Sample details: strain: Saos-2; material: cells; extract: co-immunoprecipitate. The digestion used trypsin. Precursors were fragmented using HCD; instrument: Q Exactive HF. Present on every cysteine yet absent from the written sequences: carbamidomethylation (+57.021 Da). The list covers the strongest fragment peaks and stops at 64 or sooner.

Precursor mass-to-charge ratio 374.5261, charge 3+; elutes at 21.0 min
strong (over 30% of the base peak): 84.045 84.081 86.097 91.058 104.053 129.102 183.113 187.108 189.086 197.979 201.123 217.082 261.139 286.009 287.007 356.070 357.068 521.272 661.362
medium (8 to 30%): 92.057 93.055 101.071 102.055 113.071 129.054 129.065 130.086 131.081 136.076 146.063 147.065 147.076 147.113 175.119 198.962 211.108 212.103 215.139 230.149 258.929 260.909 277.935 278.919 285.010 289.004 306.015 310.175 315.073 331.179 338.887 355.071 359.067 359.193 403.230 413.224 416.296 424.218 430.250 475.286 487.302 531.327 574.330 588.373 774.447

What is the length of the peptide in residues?
Residues: 10.

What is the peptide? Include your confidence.
MSELSSSRPK (firm, 99%)

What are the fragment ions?
84.045 = immonium E-H2O, 84.081 = immonium K-NH3, 86.097 = immonium L/I, 102.055 = immonium E, 104.053 = immonium M, 129.102 = y1-H2O, 130.086 = y1-NH3, 147.113 = y1, 487.302 = y4, 574.330 = y5, 661.362 = y6, 774.447 = y7

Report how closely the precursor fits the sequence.
The calculated m/z equals 374.5255; accordingly, the error equals +1.6 ppm.